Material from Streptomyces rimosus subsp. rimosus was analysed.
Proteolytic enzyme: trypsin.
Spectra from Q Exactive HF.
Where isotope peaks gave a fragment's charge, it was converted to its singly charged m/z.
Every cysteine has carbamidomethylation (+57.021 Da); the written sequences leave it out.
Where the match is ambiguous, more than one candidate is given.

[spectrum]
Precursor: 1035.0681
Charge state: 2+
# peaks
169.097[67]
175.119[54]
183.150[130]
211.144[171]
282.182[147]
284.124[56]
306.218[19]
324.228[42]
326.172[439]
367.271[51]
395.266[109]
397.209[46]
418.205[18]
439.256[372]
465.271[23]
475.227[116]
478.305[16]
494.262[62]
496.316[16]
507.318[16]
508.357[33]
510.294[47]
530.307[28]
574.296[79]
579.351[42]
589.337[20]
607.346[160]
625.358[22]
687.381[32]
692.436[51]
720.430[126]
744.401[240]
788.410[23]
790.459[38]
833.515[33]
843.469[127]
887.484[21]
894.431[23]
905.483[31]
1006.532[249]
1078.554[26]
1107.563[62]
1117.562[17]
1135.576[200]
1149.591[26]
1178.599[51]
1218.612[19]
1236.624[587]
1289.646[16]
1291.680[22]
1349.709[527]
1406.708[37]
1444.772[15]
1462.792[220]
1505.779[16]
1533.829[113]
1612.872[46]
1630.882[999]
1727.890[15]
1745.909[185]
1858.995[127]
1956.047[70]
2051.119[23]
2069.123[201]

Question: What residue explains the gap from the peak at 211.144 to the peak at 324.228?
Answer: The difference is 113.084, which corresponds to leucine or isoleucine (L/I), residue mass 113.084.

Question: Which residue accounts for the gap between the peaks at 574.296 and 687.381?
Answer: The gap equals 113.085 and corresponds to leucine or isoleucine (L/I), which has a residue mass of 113.084.

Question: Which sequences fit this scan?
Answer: LPLDPALLTEYVGLVGGGER
Conf.: confident, 99%

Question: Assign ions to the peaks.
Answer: internal PA at 169.097, y1 at 175.119, a2 at 183.150, b2 at 211.144, internal PAL at 282.182, internal DPA at 284.124, b3-H2O at 306.218, b3 at 324.228, internal PLD at 326.172, internal PALL at 395.266, internal LDPA at 397.209, y4 at 418.205, b4 at 439.256, y5 at 475.227, internal PLDPA at 494.262, internal PALLT at 496.316, y6 at 574.296, a6 at 579.351, b6-H2O at 589.337, b6 at 607.346, internal PALLTE at 625.358, y7 at 687.381, a7 at 692.436, b7 at 720.430, y8 at 744.401, b8 at 833.515, y9 at 843.469, y10 at 1006.532, y11-H2O at 1117.562, y11 at 1135.576, y12-H2O at 1218.612, y12 at 1236.624, y13 at 1349.709, y14-H2O at 1444.772, y14 at 1462.792, y15 at 1533.829, y16-H2O at 1612.872, y16 at 1630.882, y17-H2O at 1727.890, y17 at 1745.909, y18 at 1858.995, y19 at 1956.047, p at 2069.123

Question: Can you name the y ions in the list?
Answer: y1, y4, y5, y6, y7, y8, y9, y10, y11, y12, y13, y14, y15, y16, y17, y18 and y19.